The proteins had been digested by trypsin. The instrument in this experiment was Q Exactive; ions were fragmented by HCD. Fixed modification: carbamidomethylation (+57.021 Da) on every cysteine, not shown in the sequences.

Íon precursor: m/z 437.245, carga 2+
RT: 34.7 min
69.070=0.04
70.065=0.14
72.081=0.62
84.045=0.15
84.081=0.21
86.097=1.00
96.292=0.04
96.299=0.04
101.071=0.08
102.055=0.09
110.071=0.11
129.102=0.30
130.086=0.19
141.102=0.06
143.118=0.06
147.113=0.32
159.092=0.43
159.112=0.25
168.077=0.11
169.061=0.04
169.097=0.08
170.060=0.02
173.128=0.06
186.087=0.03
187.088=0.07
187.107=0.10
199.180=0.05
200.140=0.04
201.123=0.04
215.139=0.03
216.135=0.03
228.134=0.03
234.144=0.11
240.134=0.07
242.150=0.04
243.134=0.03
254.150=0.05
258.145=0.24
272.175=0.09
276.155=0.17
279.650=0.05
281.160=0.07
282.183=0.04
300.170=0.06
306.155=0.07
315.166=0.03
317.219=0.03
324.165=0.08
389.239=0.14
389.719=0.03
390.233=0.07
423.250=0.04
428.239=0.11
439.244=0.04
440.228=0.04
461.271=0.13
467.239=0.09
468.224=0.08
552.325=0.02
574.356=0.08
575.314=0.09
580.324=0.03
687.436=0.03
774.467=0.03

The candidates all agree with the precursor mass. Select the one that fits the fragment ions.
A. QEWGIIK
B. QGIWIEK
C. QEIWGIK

Candidate B, QGIWIEK.

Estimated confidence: 99%
Interpreted peaks:
- y_1 +K, 147.11
- y_2 +E, 276.16
- y_3 +I, 389.24
- y_4 +W, 575.31
- b_2 +QG, 186.09
- y_1-18, 129.10
- y_1-17, 130.09
- y_2-18, 258.15
- y_4-17^2, 279.65
- b_2-18, 168.08
- b_2-17, 169.06
- b_3-18, 281.16
- b_4-18, 467.24
- b_4-17, 468.22
- b_5-18, 580.32
- a_1, 101.07
- precursor-18^2, 428.24
- internal IE-28, 215.14
- internal IE, 243.13
- internal IW-28, 272.18
- internal IW, 300.17
- E-18 immonium, 84.05
- K-17 immonium, 84.08
- L/I immonium, 86.10
- E immonium, 102.06
- W immonium, 159.09